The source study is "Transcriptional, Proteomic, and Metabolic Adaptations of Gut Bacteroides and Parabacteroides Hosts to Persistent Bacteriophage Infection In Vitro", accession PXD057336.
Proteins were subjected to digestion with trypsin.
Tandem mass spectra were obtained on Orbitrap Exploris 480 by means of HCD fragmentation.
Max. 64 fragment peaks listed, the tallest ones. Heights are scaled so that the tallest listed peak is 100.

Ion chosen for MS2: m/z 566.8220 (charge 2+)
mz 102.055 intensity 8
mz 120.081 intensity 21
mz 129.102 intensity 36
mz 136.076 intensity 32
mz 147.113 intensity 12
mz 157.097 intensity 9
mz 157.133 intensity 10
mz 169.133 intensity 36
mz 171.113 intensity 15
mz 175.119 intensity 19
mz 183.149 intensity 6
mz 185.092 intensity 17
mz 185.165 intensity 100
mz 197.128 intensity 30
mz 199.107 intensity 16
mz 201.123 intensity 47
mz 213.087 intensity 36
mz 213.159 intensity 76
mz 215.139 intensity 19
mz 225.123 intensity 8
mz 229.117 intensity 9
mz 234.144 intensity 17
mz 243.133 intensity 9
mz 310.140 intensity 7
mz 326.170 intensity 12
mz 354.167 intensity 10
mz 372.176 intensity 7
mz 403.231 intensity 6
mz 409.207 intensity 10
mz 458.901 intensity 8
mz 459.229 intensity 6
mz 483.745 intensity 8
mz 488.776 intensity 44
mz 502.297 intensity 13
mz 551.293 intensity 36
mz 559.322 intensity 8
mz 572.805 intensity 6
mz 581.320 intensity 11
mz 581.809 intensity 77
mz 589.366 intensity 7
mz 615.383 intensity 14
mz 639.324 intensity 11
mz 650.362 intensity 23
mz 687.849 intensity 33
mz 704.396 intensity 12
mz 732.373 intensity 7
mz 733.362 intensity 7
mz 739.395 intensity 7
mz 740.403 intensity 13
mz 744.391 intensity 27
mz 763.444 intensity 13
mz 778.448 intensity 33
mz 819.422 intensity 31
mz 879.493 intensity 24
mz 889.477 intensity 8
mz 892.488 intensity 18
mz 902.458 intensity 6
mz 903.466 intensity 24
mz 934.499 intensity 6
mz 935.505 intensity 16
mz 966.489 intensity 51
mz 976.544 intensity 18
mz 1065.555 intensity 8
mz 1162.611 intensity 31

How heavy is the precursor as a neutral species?
1131.629 Da, where the mass equals 2 times (m/z − 1.00728).

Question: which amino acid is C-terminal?
R = arginine.

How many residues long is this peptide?
Peptide length = 10 residues.

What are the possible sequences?
GVPTYLVLDR
Certainty: 99%

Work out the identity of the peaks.
ion	m/z
a(2)	129.102
imm(Y)	136.076
b(2)	157.097
y(1)	175.119
y(3)	403.231
y(8)(2+)	488.776
y(4)	502.297
y(5)	615.383
y(6)	778.448
y(7)	879.493
y(8)	976.544

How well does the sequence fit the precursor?
Theory gives m/z 566.8217; the error is then +0.6 ppm.

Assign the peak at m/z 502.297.
The signal at m/z 502.297 corresponds to y(4), namely the last 4 residues (VLDR), charge 1+.

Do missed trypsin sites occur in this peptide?
None present.